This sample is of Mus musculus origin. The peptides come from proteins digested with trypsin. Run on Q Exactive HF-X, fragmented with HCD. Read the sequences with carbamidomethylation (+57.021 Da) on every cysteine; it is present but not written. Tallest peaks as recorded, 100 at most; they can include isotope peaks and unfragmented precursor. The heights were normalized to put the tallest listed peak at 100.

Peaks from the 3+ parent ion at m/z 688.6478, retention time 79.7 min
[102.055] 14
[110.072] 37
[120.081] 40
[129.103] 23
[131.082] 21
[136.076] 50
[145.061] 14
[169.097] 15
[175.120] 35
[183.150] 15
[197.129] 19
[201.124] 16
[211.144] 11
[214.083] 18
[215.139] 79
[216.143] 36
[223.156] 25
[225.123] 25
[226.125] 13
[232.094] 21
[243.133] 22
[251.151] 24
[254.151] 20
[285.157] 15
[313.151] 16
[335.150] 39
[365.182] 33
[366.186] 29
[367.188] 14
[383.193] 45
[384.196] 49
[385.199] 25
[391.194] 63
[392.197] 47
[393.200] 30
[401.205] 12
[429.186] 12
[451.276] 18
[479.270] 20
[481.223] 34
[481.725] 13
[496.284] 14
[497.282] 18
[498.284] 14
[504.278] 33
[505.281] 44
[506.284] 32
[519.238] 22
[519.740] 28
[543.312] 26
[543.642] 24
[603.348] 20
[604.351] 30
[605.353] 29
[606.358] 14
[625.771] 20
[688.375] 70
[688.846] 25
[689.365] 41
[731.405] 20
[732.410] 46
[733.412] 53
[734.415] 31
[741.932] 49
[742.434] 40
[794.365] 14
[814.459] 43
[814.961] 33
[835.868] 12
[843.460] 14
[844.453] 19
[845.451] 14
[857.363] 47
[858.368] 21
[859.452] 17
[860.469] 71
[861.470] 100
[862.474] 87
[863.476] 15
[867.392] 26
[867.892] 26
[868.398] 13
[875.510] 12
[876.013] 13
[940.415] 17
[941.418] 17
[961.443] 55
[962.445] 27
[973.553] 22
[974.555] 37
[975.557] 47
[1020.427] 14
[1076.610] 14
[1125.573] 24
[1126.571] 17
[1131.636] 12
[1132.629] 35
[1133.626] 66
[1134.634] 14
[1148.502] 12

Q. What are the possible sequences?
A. SGSVFLTSHQYPFYDCR, probability 0.99

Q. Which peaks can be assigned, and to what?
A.
136.076  immonium Y
857.363  y6
120.081  immonium F
335.150  y2
110.072  immonium H
175.120  y1
867.392  y13^2+
867.892  y13^2+ isotope
232.094  b3
858.368  y6 isotope
214.083  b3-18
313.151  b4-18
145.061  b2
1020.427  y7
868.398  y13^2+ 2nd isotope
429.186  y6^2+

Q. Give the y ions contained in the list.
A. y1, y2, y6, y7 and y13.

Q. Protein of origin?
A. Plexin-B2 (Plxnb2, B2RXS4), residues 602 to 618; number of other genes with the same peptide: 1.

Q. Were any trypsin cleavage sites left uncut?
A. None present.

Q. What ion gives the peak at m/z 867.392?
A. Ion y13^2+ is the peak at m/z 867.392: the last 13 residues (FLTSHQYPFYDCR), charge 2+.